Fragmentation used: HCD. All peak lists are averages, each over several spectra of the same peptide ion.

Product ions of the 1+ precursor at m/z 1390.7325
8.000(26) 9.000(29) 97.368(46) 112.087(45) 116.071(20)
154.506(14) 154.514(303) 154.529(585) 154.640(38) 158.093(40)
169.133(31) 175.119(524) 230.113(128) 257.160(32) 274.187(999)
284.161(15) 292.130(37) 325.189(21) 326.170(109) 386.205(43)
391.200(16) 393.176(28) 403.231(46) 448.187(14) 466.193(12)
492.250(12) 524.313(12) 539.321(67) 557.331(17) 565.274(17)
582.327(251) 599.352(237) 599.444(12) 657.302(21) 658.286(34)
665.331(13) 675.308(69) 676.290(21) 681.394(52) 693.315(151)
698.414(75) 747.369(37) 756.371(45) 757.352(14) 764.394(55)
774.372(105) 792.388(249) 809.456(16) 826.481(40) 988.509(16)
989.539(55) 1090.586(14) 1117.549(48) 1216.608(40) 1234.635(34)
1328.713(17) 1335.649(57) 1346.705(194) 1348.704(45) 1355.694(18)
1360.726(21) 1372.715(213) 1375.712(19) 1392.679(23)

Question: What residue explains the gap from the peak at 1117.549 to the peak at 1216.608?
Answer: Peak-to-peak difference 99.059; matches valine (V), residue mass 99.068.

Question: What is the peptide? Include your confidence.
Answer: VGGSTYQVPVEVR
Posterior probability: 99%

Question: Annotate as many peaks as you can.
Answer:
112.09 → immonium R-17
175.12 → y1
274.19 → y2
292.13 → YQ internal
325.19 → QVP internal
326.17 → PVE internal
391.20 → YQV internal
393.18 → TYQ internal
403.23 → y3
492.25 → TYQV internal
599.35 → y5
665.33 → a7
675.31 → b7-18
676.29 → b7-17
681.39 → y6-17
693.32 → b7
698.41 → y6
764.39 → a8
774.37 → b8-18
792.39 → b8
809.46 → y7-17
826.48 → y7
988.51 → b10
989.54 → y8
1090.59 → y9
1117.55 → b11
1216.61 → b12
1234.64 → y11
1372.72 → precursor-18

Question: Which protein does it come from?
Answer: Small ribosomal subunit protein uS7 (rpsG, P02359), residues 80 to 92.

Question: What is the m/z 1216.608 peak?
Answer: Assignment for m/z 1216.608: b12, i.e. the first 12 residues (VGGSTYQVPVEV), charge 1+.

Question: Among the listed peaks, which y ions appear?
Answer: y1, y2, y3, y5, y6, y7, y8, y9 and y11.

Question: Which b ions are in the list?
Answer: b7, b8, b10, b11 and b12.